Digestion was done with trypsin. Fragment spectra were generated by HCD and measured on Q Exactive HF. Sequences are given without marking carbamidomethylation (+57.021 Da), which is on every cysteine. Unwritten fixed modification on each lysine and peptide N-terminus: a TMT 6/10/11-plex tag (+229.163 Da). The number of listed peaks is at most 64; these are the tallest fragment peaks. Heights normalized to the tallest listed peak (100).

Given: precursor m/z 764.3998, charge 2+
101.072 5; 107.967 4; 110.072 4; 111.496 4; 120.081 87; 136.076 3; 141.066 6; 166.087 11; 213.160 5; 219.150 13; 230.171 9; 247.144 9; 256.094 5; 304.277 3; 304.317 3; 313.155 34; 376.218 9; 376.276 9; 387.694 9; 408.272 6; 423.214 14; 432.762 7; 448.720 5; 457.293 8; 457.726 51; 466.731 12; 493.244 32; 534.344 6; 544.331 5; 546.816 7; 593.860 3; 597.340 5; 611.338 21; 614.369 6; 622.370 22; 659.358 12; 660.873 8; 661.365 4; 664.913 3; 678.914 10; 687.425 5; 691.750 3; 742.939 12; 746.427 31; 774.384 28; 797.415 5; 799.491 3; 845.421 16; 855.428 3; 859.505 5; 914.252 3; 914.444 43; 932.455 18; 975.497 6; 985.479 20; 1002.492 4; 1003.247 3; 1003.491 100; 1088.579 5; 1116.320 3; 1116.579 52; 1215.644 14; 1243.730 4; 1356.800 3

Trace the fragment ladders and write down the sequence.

The precursor ion (m/z 764.3998, charge 2+) has a neutral mass of 1526.785 Da.

b ladder, read from the N-terminal end, beginning with a proton (1.007):
b(n) 544.331: +543.324 = an unread stretch
b(n) 659.358: +115.027 = D
b(n) 774.384: +115.026 = D
b(n) 845.421: +71.037 = A
b(n) 932.455: +87.034 = S
b(n) 1003.491: +71.036 = A
b(n) 1116.579: +113.088 = L/I
b(n) 1215.644: +99.065 = V
From the final b ion to the full peptide (MH+, water subtracted): 294.14 = possibly F + F

From these steps alone: [543.324]DDASALV[294.14]. Each L may be isoleucine.

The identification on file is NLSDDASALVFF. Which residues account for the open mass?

543.324 = (tmt)-NLS (calculated 543.322)
294.14 = FF (calculated 294.137)
Whole peptide: calculated 1526.782 Da, measured 1526.785.

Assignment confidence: very strong
Matched peaks: imm F = 120.081, y1 = 166.087, internal LV = 213.160, internal VF-CO = 219.150, intact tag = 230.171, internal VF = 247.144, y2 = 313.155, b3 = 544.331, b4 = 659.358, b5 = 774.384, b6 = 845.421, b7-H2O = 914.444, b7 = 932.455, a8 = 975.497, b8-H2O = 985.479, b8 = 1003.491, a9 = 1088.579, b9 = 1116.579, b10 = 1215.644